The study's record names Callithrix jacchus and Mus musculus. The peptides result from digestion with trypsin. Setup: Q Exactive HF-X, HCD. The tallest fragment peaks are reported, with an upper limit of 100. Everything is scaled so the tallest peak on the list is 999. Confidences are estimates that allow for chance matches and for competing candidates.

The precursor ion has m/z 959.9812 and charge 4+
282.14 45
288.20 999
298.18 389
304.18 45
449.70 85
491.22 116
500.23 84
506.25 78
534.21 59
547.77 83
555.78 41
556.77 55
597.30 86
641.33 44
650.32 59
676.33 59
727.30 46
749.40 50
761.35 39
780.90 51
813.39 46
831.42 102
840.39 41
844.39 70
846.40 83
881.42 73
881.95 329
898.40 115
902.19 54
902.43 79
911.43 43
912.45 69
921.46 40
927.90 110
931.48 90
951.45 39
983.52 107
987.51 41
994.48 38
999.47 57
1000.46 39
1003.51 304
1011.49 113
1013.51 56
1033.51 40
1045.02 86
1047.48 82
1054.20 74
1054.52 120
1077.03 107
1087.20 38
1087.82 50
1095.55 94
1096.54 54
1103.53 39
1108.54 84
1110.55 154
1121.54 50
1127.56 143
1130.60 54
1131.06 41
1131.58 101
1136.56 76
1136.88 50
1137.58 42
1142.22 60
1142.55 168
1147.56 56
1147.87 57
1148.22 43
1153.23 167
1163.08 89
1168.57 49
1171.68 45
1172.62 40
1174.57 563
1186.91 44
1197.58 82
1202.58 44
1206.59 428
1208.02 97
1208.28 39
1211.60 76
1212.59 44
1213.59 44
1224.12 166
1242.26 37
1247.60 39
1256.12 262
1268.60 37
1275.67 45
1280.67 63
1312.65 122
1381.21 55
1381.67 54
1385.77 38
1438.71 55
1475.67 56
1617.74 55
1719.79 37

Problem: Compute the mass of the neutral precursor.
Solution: It comes to 3835.896 Da, via (m/z − 1.00728) × 4.

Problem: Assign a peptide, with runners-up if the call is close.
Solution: LTTPTYGDLNHLVSATM[Oxidation]SGVTTC[Carboxymethyl]LRFPGQLNADLR (prob. 0.99)

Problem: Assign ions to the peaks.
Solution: 288.20 y2+, 983.52 y9+, 1130.60 y10+, 780.90 y13++, 831.42 y14++, 881.95 y15++, 931.48 y16++, 1003.51 y18++, 1077.03 y19++, 1127.56 y20++, 1163.08 y21++, 1206.59 y22++, 1256.12 y23++, 1312.65 y24++, 1381.21 y25++, 1054.20 y29+++, 1108.54 y30+++, 1142.22 y31+++, 1174.57 y32+++, 1208.28 y33+++, 1213.59 b11+, 1045.02 y19-CH4SO++, 1095.55 y20-CH4SO++, 1131.06 y21-CH4SO++, 1197.58 y22-H2O++, 1224.12 y23-CH4SO++, 1247.60 y23-NH3++, 1280.67 y24-CH4SO++, 298.18 b3-H2O+, 951.45 b18-NH3++, 1142.55 y31+++ M+1

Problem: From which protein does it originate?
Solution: Tubulin beta-4A chain (Tubb4a, Q9D6F9, Mus musculus), residues 217 to 251; it is shared, with other genes numbering 10.

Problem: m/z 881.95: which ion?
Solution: It is y15++ at m/z 881.95: the last 15 residues (TTCLRFPGQLNADLR), charge 2+.

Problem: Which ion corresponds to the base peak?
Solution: The peak at m/z 288.20 is the ion y2+, which here means the last 2 residues (LR), charge 1+.